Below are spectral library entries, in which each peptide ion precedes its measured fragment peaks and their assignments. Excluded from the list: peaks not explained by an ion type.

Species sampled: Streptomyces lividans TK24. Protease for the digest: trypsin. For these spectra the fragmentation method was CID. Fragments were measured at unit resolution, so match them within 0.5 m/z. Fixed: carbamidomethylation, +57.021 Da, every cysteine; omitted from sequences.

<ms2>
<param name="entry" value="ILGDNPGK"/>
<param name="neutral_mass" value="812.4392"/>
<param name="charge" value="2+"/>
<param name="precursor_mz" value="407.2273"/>
<masses>227.05 399.45 587.44 588.42 700.47 701.43</masses>
<heights>29 1 100 27 8 3</heights>
<ion>"b2" "b4" "y6" "y6 M+1" "y7" "y7 M+1"</ion>
</ms2>
Conf.: 0.99

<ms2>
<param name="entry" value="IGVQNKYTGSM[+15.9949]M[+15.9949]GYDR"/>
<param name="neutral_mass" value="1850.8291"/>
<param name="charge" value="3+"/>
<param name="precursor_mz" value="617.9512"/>
<masses>398.54 465.92 495.39 510.34 657.31 658.45 719.11 727.90 804.34 904.67 1049.53</masses>
<heights>24 28 32 53 100 47 25 42 66 32 42</heights>
<ion>"b4" "y8-H2O^2+" "b5-NH3" "y4" "y5" "y5 M+1" "y12-H2O^2+" "y12^2+" "y6" "b8" "y9"</ion>
</ms2>
Conf.: 0.99